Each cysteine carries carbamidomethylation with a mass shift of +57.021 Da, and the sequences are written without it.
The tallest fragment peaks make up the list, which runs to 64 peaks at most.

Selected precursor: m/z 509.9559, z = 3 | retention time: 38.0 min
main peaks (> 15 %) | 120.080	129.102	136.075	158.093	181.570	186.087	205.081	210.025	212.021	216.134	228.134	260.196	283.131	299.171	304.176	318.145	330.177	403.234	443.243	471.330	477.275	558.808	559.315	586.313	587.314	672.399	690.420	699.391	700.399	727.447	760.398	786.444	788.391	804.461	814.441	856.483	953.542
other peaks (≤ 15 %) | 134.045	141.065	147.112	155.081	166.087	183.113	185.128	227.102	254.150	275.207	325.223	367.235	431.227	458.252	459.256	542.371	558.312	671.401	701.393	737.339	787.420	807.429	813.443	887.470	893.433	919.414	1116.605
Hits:
* INALYPEGQAPVKK - 0.99
Mods: none; Formula: C70H114N18O20; Mass error: +0.1 ppm; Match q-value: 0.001; Source protein: Transgelin-2 (TAGLN2, P37802); Residues: 66-79; Cleavage: one end was not made by the enzyme
Annotated peaks:
  147.112 y1
  275.207 y2
  471.330 y4
  542.371 y5
  727.447 y7
  856.483 y8
  953.542 y9
  477.275 y9++
  1116.605 y10
  558.808 y10++
  228.134 b2
  299.171 b3
  129.102 y1-H2O
  325.223 int PVK
  136.075 imm. Y

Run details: Taxon: Homo sapiens. The enzyme used for digestion was chymotrypsin. Instrument = Orbitrap Eclipse; fragmentation = HCD.